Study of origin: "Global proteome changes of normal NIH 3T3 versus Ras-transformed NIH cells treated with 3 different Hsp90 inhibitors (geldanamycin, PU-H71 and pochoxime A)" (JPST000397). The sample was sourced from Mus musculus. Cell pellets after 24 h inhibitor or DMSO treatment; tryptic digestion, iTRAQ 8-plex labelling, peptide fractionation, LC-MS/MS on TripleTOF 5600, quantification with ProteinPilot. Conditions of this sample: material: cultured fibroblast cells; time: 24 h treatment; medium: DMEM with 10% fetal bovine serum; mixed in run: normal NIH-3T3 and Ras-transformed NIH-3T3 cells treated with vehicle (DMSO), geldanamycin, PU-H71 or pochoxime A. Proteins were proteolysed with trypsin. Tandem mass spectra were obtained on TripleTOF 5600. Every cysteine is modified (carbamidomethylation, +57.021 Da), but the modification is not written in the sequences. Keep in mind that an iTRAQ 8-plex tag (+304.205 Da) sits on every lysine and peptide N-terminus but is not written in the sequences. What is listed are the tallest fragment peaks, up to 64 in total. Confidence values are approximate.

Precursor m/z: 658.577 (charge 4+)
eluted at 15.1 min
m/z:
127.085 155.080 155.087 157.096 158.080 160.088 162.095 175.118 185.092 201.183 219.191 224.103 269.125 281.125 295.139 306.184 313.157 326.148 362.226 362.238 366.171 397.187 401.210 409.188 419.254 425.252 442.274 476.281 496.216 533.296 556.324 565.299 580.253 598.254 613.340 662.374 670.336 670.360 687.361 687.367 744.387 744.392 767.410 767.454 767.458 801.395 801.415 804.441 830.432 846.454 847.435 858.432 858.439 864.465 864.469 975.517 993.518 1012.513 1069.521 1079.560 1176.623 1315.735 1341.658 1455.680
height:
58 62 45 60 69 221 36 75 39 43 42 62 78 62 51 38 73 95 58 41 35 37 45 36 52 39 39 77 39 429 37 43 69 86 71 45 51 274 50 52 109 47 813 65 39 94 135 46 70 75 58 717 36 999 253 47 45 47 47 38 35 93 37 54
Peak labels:
175.118  y1+
442.274  y4+
556.324  y6+
613.340  y7+
670.360  y8+
767.410  y9+
864.469  y10+
1079.560  y12+
1176.623  y13+
362.238  b1+
419.254  b2+
476.281  b3+
533.296  b4+
687.367  b6+
744.392  b7+
801.415  b8+
858.439  b9+
1012.513  b11+
1069.521  b12+
1341.658  b16+
1455.680  b18+
425.252  y4-NH3+
847.435  y10-NH3+
975.517  y11-NH3+
801.395  y20-H2O++
127.085  internal GP-CO
155.080  internal GP
157.096  internal PS-CO
185.092  internal PS
269.125  internal GGGP
326.148  internal PGGGG
Best hit: GGGGPGGGGPGGGGASGGPSQPPGGGGPGIR
ID confidence: almost certain, 99%
Other candidates: none in contention
Modified residues: only the fixed ones | Matched intensity: 48% | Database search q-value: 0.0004 | From protein: Far upstream element-binding protein 2 (Khsrp, Q3U0V1) | Position in protein: 41-71 | Organism: Mus musculus | Measured neutral mass: 2630.279 Da | Stretches of unproven order: P5-G6, P10-G11, G13-S16, S20-Q21, P28-I30